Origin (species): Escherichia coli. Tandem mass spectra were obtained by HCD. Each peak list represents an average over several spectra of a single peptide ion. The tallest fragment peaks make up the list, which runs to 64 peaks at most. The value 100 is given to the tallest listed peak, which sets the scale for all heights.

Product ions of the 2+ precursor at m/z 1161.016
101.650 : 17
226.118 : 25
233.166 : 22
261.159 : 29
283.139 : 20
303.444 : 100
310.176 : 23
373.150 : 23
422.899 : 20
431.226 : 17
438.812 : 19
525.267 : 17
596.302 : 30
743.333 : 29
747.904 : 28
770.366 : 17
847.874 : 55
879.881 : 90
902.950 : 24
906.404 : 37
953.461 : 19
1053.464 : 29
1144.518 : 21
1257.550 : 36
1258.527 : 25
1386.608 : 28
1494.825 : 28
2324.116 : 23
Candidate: LFSTNPQM[Oxidation]EGFFYM[Oxidation]ASQYK
Match confidence: very strong, 99%
Other possibilities: n/a
Cleavages seen: 10 of 18 | Source protein: Pyruvate/proton symporter BtsT (btsT, P39396) | Species: Escherichia coli
Peak identities: 226.118 -> int(PQ), 233.166 -> a2, 261.159 -> b2, 310.176 -> y2, 373.150 -> int(PQM[Oxidation]), 431.226 -> b4-H2O, 525.267 -> y4, 596.302 -> y5, 743.333 -> y6, 770.366 -> b7-H2O, 847.874 -> y14-CH4SO++, 879.881 -> y14++, 906.404 -> y7, 1053.464 -> y8, 1257.550 -> y10, 1386.608 -> y11